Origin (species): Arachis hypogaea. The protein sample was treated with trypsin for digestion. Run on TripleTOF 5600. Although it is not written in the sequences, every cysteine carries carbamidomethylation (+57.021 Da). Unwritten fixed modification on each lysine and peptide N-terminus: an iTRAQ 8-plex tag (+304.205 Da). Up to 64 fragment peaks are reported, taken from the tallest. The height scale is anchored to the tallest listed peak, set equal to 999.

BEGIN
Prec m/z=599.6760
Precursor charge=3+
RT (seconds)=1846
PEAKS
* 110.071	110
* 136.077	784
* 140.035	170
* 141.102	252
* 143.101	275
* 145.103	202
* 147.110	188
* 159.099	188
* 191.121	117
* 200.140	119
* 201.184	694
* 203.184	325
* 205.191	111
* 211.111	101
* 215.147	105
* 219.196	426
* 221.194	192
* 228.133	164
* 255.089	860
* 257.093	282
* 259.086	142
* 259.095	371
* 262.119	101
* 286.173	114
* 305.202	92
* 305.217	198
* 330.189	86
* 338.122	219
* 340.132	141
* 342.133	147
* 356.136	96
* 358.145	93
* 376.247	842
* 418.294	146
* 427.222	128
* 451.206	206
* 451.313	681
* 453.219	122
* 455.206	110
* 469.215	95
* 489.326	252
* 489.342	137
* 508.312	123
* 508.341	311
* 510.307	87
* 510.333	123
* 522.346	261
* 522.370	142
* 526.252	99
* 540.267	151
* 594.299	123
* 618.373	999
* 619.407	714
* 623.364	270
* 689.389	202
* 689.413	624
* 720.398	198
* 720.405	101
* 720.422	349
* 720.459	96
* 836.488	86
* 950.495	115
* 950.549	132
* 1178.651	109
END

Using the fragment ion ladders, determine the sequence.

The 3+ precursor ion, m/z 599.6760, has neutral mass 1796.006 Da.

y ladder, starting at 19.018 for water plus a proton, read from the C-terminus:
y1 451.313: +432.295 = K(+304.21)
y2 522.346: +71.033 = A
y3 619.407: +97.061 = P
Remaining mass between the last y ion and MH+: 1177.61 = residues left unassigned

b ladder (N-terminus first), start = proton (1.007):
b1 376.247: +375.240 = A with the terminal +304.21
b2 489.326: +113.079 = L/I
b3 618.373: +129.047 = E
b4 689.413: +71.040 = A
b5 836.488: +147.075 = F
b? 1178.651: +342.163 = a gap that could be R + W
Delta mass, final b ion to full peptide (MH+ minus water): 600.35 = residues left unassigned

Together the steps give ALEAF<gap 342.163>PAK, with each open stretch written as its mass. Mass does not tell L from I, so L stands for either.

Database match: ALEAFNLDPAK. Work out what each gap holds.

The gap of 342.163 is NLD, calculated 342.154.
Total: 1796.029 Da calculated, 1796.006 Da from the precursor.

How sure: near certain
Labelled peaks:
mz,ion
376.247,b1
451.313,y1
489.326,b2
522.346,y2
618.373,b3
619.407,y3
689.413,b4
836.488,b5
1178.651,b8